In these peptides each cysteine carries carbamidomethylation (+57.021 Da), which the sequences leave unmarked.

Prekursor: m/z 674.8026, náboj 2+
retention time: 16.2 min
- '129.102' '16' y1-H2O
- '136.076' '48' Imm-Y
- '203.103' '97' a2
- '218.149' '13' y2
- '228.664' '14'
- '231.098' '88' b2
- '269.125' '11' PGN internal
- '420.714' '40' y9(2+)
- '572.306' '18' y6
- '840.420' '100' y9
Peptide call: TEYDPGNPAADAK
Probability correct: 0.90
Modified residues: none
Error: -2.7 ppm
Protein: Flagellar basal-body rod protein FlgC (flgC, A0A0H3C743)
Location: 80-92
Residues the ladder does not order: T1-E2, Y3-D4, P5-N7, P8-D11, A12-K13

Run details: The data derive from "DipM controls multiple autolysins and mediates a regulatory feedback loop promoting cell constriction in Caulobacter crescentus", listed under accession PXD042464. Taxon: Caulobacter vibrioides. Digestion protease: trypsin. The spectra come from Q Exactive Plus, and fragmentation was by HCD.